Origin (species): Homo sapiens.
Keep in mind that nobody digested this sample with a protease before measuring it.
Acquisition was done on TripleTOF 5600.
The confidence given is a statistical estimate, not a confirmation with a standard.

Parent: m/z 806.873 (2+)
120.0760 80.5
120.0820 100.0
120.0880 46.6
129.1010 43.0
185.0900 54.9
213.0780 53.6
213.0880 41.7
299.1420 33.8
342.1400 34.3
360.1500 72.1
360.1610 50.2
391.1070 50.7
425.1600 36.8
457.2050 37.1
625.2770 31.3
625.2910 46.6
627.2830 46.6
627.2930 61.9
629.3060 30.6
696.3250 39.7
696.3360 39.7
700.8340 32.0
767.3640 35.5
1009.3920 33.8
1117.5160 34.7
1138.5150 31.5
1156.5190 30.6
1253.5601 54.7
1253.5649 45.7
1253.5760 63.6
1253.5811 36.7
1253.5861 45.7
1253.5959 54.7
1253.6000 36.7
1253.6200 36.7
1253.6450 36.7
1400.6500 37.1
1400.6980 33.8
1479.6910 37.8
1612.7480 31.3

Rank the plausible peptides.
DPFPNSSTAAKSFED, very strong

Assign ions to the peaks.
120.08 is F immonium, 185.09 is a2, 213.09 is b2, 299.14 is internal-PNS, 342.14 is b3-H2O, 360.15 is b3, 457.21 is b4, 625.28 is y5, 627.28 is y12++, 696.33 is y6, 700.83 is y13++, 767.36 is y7, 1138.52 is y11-H2O, 1156.52 is y11, 1253.56 is y12, 1400.65 is y13, 1479.69 is b14

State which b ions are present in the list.
b2, b3, b4 and b14.

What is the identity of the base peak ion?
Identity of m/z 120.0820: F immonium - the immonium ion of phenylalanine.

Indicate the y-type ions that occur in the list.
y5, y6, y7, y11, y12 and y13.